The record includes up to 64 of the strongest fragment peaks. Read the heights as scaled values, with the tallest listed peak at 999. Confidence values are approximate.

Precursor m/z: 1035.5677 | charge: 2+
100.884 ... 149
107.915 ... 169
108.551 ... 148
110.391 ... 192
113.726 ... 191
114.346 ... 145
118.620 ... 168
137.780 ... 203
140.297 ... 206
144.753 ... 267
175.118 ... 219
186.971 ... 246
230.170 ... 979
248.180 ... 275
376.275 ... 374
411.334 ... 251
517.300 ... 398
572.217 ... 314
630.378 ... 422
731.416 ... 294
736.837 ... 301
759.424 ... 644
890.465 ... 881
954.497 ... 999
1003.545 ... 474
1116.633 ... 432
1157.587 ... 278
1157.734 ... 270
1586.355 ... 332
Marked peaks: 175.118 y1; 230.170 cleaved tag; 517.300 b3; 630.378 b4; 759.424 b5; 890.465 b6; 954.497 y9; 1003.545 b7; 1116.633 b8
Possible identities:
#1 (+229.16)-MGVLEMLLPGQPETVAR (prob. 90%)
Molecular formula: C88[13C]4H157N22[15N]O26S2
Calculated mass: 2069.1216 Da
Intensity explained: 53%
Backbone bonds with an ion: 7 of 16
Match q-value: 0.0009
Species: Felis catus
Precursor neutral mass: 2069.121 Da
Residues whose order the peaks leave open: M1-V3, P9-A16

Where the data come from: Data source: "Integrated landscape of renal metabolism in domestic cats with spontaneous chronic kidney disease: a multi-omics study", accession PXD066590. Sample source (organism): Felis catus. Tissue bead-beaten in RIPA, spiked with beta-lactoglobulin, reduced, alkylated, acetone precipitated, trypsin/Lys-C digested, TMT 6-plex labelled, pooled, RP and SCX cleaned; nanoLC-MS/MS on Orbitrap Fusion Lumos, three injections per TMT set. Sample conditions: material: kidney cortex. Digestion: trypsin. The instrument was Orbitrap Fusion Lumos.